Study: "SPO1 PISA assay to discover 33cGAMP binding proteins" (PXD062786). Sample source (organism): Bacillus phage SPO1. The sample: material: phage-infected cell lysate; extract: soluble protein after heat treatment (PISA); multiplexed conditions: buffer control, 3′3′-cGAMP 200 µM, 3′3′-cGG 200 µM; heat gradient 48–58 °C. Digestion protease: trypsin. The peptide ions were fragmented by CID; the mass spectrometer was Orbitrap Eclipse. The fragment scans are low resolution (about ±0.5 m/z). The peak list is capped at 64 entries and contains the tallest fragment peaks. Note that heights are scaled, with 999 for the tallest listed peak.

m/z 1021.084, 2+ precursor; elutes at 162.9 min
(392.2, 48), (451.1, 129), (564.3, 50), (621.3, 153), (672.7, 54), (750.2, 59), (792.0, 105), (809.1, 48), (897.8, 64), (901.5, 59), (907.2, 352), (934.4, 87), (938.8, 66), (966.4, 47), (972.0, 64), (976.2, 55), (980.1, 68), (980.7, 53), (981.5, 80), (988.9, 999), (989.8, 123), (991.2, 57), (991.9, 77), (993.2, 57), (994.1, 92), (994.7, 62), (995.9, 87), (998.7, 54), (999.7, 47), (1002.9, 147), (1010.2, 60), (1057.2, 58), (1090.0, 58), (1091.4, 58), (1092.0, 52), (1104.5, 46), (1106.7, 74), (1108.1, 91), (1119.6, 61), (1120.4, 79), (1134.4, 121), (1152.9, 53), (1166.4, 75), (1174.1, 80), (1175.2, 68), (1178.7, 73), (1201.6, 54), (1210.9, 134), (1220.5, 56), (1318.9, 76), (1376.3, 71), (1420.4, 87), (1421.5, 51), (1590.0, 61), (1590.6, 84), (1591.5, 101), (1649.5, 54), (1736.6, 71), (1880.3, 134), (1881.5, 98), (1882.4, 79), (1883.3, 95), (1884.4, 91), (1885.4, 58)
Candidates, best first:
- (+304.21)-SGETIDLSAIEGIK(+304.21): 99%
Molecular formula: C77[13C]14H155N17[15N]4O30
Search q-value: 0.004
Order taken from the database: G2-I5, L7-S8, A9-I10
Fragment assignments: 392.2 [b(1)] | 451.1 [y(1)] | 564.3 [y(2)] | 621.3 [y(3)] | 750.2 [y(4)] | 792.0 [b(5)] | 907.2 [b(6)] | 934.4 [y(6)] | 1134.4 [y(8)] | 1420.4 [b(11)] | 1421.5 [b(11) 13C] | 1590.6 [b(13)] | 1591.5 [b(13) 13C] | 1649.5 [y(13)]